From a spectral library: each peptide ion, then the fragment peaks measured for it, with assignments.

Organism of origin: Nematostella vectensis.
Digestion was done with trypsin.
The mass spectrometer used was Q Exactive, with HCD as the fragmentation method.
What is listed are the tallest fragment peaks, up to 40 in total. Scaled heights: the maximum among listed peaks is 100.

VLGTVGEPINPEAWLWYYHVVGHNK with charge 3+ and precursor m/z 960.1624
209.140 44 internal HV-CO
211.144 20 internal PI
213.160 64 b2
237.135 64 internal HV
240.134 20
254.149 19
284.197 22
299.172 20
325.186 43 internal PIN
332.208 25
350.218 34
353.218 53 b4-H2O
371.230 27 b4
449.287 40
452.287 18 b5-H2O
455.236 38 y4
554.309 20 y5
562.373 24
638.350 20 b7-H2O
790.430 28 y7
949.969 44 y15^2+
953.493 30 y8
1006.991 31 y16^2+
1027.480 18
1091.540 20
1112.057 100 y18^2+
1116.557 37 y9
1142.514 19
1159.596 25
1205.090 53 y20^2+
1243.562 35
1302.634 57 y10
1356.641 33
1357.648 38
1415.717 30 y11
1469.730 34
1601.809 27 y12
1602.791 19
1681.880 39
1898.934 43 y15
Probability: 99%

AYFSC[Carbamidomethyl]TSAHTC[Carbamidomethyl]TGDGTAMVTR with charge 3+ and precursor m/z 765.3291
175.119 12 y1
207.113 100 a2
235.108 57 b2
274.140 26
283.142 14
405.144 6
465.190 21
493.186 16
506.275 16 y4
521.316 15
553.975 12
554.968 32
651.811 12
652.311 16
671.348 7
694.807 7 y13-H2O^2+
703.809 12 y13^2+
735.379 32 y7
739.328 7 y14^2+
799.389 11
824.362 11 y16-H2O^2+
833.873 6
856.395 16
892.386 12
896.430 12
912.941 29
913.425 29
913.892 23
947.904 13
956.897 33 y18^2+
969.982 12
1005.003 7
1005.499 16
1008.472 17 y10
1021.931 12
1030.439 26 y19^2+
1030.932 36 y19^2+ M+1
1168.505 7 y11
1228.514 6
1269.551 23 y12
Probability: 99%

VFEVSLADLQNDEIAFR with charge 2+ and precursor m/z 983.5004
136.076 42
147.113 13
159.092 15
173.129 17 internal SL-CO
175.119 31 y1
201.123 37 internal SL
215.139 16
219.149 50 a2
229.118 16 internal EV
235.108 12
247.144 63 b2
272.159 17 internal SLA
277.118 42 internal FE
282.181 15
322.186 17 y2
376.187 86 b3
393.223 32 y3
429.251 15
445.207 15
463.219 12 internal FEVS
506.309 14 y4
558.295 20
576.302 13
635.352 20 y5
676.363 14
750.384 17 y6
864.417 32 y7
974.483 13 precursor-H2O^2+
975.468 13 y8-NH3
992.477 41 y8
995.584 13
1105.567 49 y9
1206.651 11
1207.672 14
1220.595 78 y10
1291.628 100 y11
1404.711 29 y12
1491.742 59 y13
1590.805 14 y14
1719.865 12 y15
Probability: 99%